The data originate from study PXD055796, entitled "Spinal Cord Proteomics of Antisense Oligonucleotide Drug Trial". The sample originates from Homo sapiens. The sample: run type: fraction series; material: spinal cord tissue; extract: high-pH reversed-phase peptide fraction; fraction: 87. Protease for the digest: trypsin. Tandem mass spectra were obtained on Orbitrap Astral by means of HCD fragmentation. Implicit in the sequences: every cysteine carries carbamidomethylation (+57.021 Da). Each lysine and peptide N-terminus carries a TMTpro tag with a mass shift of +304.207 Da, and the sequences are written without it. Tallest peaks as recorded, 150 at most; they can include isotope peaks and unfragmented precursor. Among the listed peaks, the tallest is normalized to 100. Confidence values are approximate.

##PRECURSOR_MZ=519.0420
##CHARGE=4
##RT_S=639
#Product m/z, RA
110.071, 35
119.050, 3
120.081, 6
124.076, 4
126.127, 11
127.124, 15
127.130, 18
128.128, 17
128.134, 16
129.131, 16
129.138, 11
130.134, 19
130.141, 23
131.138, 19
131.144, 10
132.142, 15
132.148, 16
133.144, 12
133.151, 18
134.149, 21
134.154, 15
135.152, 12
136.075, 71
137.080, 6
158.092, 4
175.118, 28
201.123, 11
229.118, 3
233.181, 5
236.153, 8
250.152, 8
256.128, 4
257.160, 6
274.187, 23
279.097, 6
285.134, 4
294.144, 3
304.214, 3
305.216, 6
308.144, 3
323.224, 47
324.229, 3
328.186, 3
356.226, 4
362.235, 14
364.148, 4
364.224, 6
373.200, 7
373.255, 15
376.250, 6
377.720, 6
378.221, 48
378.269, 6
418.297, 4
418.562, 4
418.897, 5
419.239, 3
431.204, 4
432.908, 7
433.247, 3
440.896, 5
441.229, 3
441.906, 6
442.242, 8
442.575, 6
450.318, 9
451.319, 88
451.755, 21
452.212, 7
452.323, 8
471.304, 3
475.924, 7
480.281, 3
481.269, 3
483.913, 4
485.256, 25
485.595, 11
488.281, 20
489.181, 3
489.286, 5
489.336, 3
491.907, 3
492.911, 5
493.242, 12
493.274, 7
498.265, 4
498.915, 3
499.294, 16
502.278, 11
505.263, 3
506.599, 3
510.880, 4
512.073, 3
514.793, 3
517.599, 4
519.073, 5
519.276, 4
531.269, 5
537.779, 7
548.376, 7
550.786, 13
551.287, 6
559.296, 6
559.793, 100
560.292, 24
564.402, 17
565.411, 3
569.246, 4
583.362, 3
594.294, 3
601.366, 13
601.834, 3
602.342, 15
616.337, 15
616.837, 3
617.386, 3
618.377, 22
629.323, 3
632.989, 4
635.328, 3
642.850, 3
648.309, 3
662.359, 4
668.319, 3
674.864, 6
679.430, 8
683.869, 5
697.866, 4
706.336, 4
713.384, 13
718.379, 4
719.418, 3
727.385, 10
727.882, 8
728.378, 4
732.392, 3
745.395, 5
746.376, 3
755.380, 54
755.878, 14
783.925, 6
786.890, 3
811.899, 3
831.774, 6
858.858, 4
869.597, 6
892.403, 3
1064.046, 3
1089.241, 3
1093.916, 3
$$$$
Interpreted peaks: y1 at 451.32; y2 at 564.40; y3 at 679.43; b1 at 376.25; b2 at 489.34; b3 at 618.38; b4^2+ at 378.22; b5^2+ at 451.76; b6^2+ at 502.28; b7^2+ at 559.79; b8^2+ at 616.34; b9^2+ at 697.87; b10^2+ at 755.38; b6-H2O^2+ at 493.27; b7-H2O^2+ at 550.79; b10-H2O^2+ at 746.38; DL-CO internal at 201.12; DL internal at 229.12; YD internal at 279.10; HF internal at 285.13; FTD internal at 364.15; LYDI internal at 505.26; Imm-H at 110.07; Imm-F at 120.08; Imm-Y at 136.08; tag ion at 305.22; reporter at 126.13; reporter at 127.12; reporter at 127.13; reporter at 128.13; reporter at 128.13; reporter at 129.13; reporter at 129.14; reporter at 130.13; reporter at 130.14; reporter at 131.14; reporter at 131.14; reporter at 132.14; reporter at 132.15; reporter at 133.14; reporter at 133.15; reporter at 134.15; reporter at 134.15; reporter at 135.15; Imm-Y M+1 at 137.08; y1 M+1 at 452.32; b7-H2O^2+ M+1 at 551.29; b7^2+ M+1 at 560.29; b8^2+ M+1 at 616.84; b10^2+ M+1 at 755.88
Interpretation: ALEHFTDLYDIK
Chance of being right: 0.99
Modified residues: only the fixed ones
Chemical formula: C84[13C]14H151N17[15N]4O27
Calculated monoisotopic mass: 2072.1439 Da
Error: -2.4 ppm
Intensity explained: 59%
Bond coverage: 11 of 11
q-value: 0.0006
Source protein: Clathrin heavy chain 1 (CLTC, Q00610)
Residues the ladder does not order: none